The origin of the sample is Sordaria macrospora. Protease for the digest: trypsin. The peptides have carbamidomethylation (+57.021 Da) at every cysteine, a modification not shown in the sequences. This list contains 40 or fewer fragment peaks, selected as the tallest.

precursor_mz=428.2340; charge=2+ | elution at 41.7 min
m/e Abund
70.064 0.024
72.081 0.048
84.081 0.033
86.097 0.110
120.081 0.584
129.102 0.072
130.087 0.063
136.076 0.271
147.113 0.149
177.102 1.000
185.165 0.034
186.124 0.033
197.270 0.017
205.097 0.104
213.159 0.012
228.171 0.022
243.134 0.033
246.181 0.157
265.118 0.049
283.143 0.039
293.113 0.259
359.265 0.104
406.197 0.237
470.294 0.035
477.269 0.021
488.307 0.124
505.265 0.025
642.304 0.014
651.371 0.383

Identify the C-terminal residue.
Lysine, written K.

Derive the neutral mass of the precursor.
854.453 Da, the result of (m/z minus 1.00728) times 2.

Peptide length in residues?
It has 7 residues.

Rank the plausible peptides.
GFYELVK (confidence 0.99)

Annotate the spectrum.
147.113 [y1 +K], 246.181 [y2 +V], 359.265 [y3 +L], 488.307 [y4 +E], 651.371 [y5 +Y], 205.097 [b2 +GF], 129.102 [y1-H2O], 130.087 [y1-NH3], 228.171 [y2-H2O], 470.294 [y4-H2O], 177.102 [a2], 185.165 [internal LV-CO], 213.159 [internal LV], 243.134 [internal EL], 265.118 [internal YE-CO], 293.113 [internal YE], 406.197 [internal YEL], 505.265 [internal YELV], 72.081 [imm V], 84.081 [imm K-NH3], 86.097 [imm L/I], 120.081 [imm F], 136.076 [imm Y]

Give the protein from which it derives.
Phosphoribulokinase/uridine kinase domain-containing protein (SMACR_05577, A0A8S8ZCX4), residues 110 to 116.